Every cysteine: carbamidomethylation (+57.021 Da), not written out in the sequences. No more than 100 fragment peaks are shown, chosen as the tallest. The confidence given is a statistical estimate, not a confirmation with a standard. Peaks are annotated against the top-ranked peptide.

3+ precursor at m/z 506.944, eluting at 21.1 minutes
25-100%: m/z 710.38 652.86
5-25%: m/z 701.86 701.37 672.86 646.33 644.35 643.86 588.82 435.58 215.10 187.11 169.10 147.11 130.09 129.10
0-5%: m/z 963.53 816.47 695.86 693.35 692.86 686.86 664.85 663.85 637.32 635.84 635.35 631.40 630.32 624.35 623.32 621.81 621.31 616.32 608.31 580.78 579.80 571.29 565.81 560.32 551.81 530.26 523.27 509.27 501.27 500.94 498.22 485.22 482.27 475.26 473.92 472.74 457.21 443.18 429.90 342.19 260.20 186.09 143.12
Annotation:
  129.10 y(1)-H2O
  130.09 y(1)-NH3
  147.11 y(1)
  186.09 internal GQ
  187.11 a(2)
  215.10 b(2)
  260.20 y(2)
  342.19 internal GQR
  435.58 y(11)(3+)
  457.21 internal DGQR
  473.92 y(12)(3+)
  482.27 y(8)(2+)
  500.94 precursor-H2O(3+)
  501.27 precursor-NH3(3+)
  551.81 y(9)-NH3(2+)
  560.32 y(9)(2+)
  621.31 b(11)-H2O(2+)
  621.81 b(11)-H2O(2+)+i
  624.35 y(10)(2+)
  630.32 b(11)(2+)
  643.86 y(11)-H2O(2+)
  644.35 y(11)-NH3(2+)
  652.86 y(11)(2+)
  686.86 b(12)(2+)
  701.37 y(12)-H2O(2+)
  701.86 y(12)-NH3(2+)
  710.38 y(12)(2+)
  816.47 y(7)
  963.53 y(8)
Putative peptide: VDGQRFGQNRTIK (high, 99%)
Molecular formula: C64H107N23O20
Theoretical neutral mass: 1517.8063 Da
Matched intensity: 76%
Bond coverage: 8 of 12
Taxon: Homo sapiens
Residues the ladder does not order: G7-T11

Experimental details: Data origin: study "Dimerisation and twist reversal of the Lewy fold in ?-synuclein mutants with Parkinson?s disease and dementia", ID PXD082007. In terms of species, the sample is from Homo sapiens. The sample: material: brain; extract: sarkosyl-insoluble fraction; clinical group: Parkinson's disease; method: label-free LC-MS/MS, Q Exactive Plus. enzyme=trypsin. For these spectra the fragmentation method was HCD.